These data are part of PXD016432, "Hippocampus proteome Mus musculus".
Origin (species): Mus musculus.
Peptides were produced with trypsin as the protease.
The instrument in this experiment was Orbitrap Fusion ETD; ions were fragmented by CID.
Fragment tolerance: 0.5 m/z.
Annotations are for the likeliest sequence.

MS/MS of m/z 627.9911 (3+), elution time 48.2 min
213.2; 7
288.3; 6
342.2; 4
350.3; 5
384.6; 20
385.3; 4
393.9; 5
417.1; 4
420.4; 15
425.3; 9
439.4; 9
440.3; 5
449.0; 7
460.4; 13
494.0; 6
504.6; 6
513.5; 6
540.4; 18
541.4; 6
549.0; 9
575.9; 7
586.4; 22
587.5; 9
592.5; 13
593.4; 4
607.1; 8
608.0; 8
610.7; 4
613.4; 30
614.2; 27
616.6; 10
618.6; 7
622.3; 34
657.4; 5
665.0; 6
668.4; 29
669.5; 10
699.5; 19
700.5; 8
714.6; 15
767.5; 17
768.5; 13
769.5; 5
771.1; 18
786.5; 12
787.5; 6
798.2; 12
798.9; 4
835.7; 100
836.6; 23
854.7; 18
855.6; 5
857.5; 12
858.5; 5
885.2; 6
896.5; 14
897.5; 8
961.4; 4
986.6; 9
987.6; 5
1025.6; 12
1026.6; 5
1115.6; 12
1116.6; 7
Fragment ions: [(288.3, "y2"), (425.3, "y3"), (213.2, "y3++"), (540.4, "y4"), (668.4, "y5"), (767.5, "y6"), (896.5, "y7"), (449.0, "y7++"), (1025.6, "y8"), (513.5, "y8++"), (549.0, "y9++"), (592.5, "y10++"), (439.4, "b4"), (586.4, "b5"), (699.5, "b6"), (786.5, "b7"), (393.9, "b7++"), (857.5, "b8"), (986.6, "b9"), (494.0, "b9++"), (1115.6, "b10"), (608.0, "b11++"), (854.7, "b15++"), (420.4, "b8-H2O++"), (622.3, "precursor-H2O+++"), (541.4, "y4 M+1"), (587.5, "b5 M+1"), (669.5, "y5 M+1"), (700.5, "b6 M+1"), (787.5, "b7 M+1"), (858.5, "b8 M+1"), (897.5, "y7 M+1"), (987.6, "b9 M+1"), (1026.6, "y8 M+1"), (1116.6, "b10 M+1")]
Leading candidate: (+43.01)-RAPAFLSAEEVQDHLR (prob. 75%)
Measured neutral mass: 1880.951 Da